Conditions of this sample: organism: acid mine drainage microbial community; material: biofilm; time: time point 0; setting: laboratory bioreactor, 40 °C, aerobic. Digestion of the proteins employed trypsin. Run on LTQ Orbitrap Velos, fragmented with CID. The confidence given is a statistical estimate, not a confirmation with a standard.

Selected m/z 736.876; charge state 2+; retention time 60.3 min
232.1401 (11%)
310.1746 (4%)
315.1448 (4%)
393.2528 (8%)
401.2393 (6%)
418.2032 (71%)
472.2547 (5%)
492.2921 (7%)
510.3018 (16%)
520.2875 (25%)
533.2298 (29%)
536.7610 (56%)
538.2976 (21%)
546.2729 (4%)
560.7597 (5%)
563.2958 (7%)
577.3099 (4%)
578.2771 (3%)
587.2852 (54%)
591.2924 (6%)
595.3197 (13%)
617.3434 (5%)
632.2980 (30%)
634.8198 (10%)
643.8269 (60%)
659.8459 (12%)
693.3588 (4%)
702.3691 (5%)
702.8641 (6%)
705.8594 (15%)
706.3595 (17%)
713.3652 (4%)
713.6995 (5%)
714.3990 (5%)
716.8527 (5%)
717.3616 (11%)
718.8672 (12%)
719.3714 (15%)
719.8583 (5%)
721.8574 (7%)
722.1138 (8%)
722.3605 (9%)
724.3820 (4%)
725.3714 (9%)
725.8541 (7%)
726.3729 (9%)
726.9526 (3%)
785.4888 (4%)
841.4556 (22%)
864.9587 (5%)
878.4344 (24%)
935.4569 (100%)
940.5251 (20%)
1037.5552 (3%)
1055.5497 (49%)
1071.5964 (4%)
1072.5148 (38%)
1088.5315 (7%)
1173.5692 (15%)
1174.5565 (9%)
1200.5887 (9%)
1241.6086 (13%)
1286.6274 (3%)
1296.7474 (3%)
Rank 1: SVLTHGFVVDGQ(+0.98)GR
Estimated probability: 0.98
PTMs: deamidation on Q12
Elemental formula: C64H101N19O21
Monoisotopic mass: 1471.7419 Da
Intensity explained: 72%
Measured neutral mass: 1471.737 Da
Residues whose order the peaks leave open: F7-V8, G11-Q12, G13-R14
What each peak is:
ion	m/z
y2	232.1401
b4	401.2393
y4	418.2032
a5	510.3018
b5-H2O	520.2875
y5	533.2298
y10(2+)	536.7610
b5	538.2976
b6-H2O	577.3099
y11-H2O(2+)	578.2771
y11(2+)	587.2852
b6	595.3197
y6	632.2980
y12-H2O(2+)	634.8198
y12(2+)	643.8269
y13(2+)	693.3588
b7-H2O	724.3820
b8	841.4556
y8	878.4344
y9	935.4569
b9	940.5251
b10	1055.5497
y10	1072.5148
y11	1173.5692
b12	1241.6086